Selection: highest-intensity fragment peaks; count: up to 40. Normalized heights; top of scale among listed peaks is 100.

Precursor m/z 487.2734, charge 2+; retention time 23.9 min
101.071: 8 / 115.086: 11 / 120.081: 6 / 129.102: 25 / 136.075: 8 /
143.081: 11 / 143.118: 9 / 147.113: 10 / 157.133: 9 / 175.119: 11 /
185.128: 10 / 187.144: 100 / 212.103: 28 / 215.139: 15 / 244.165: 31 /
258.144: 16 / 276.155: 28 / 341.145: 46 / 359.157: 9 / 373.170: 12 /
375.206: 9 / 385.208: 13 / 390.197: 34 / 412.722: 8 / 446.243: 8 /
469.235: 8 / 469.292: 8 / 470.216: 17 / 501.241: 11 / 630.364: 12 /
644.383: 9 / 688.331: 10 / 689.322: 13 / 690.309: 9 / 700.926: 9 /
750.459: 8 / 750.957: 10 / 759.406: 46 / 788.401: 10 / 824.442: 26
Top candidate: TIEAIAMPK
Confidence in the match: high
Also possible: nothing close
Chemical formula: C43H76N10O13S; Error: +0.9 ppm; Protein match: UDP-N-acetylglucosamine--N-acetylmuramyl-(pentapeptide) pyrophosphoryl-undecaprenol N-acetylglucosamine transferase (murG, B2UPW1); Position in protein: 65-73; Taxon: Akkermansia muciniphila; Order not fixed by the main ion series: T1-I2, A4-I5
Peak assignments: y1-H2O+ at 129.102, y1+ at 147.113, a2+ at 187.144, b2+ at 215.139, y2+ at 244.165, y3+ at 375.206, int EAIA at 385.208, y4+ at 446.243, y6+ at 630.364, y7+ at 759.406

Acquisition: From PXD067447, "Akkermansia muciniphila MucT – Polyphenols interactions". The analysed material came from Akkermansia muciniphila ATCC BAA-835. The sample: strain: MucT (ATCC BAA-835); material: cells; medium: basal medium; treatment: vehicle control; time: 21 h. Peptides were produced with trypsin as the protease. Spectra were recorded on Orbitrap Exploris 480 using HCD fragmentation.